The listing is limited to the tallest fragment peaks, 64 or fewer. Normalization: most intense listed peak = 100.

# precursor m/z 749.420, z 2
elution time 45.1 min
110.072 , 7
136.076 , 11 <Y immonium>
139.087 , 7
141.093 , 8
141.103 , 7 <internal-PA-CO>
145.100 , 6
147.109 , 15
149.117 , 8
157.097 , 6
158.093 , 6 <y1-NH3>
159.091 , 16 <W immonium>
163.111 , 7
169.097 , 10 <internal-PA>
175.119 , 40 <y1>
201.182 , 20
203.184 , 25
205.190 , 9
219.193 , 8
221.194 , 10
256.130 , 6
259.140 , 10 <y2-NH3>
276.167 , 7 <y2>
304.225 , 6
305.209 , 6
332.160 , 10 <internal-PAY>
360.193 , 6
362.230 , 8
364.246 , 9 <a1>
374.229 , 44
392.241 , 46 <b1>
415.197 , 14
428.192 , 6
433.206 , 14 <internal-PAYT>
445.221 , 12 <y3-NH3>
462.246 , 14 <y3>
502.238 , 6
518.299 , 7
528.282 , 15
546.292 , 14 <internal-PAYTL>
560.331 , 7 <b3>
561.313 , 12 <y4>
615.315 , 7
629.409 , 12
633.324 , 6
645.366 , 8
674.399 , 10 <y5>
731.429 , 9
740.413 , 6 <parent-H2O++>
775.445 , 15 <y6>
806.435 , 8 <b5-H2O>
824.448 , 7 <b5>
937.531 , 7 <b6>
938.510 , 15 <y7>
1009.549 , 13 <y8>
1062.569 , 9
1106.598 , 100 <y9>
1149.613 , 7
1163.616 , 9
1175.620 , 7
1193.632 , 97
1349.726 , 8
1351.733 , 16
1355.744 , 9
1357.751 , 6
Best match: [iTRAQ8plex]-SPAYTLVWTR
Match probability: 0.99
Alternative assignments: n/a
Chemical formula: C63[13C]7H108N17[15N]O18
Intensity explained: 48%
Backbone bonds with an ion: 9 of 9
Precursor neutral mass: 1496.825 Da
Order not fixed by the main ion series: none

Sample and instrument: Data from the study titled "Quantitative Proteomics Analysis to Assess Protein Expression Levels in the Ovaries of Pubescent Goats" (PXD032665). Sampled organism(s): Capra hircus. enzyme=trypsin. Instrument of acquisition: Q Exactive HF.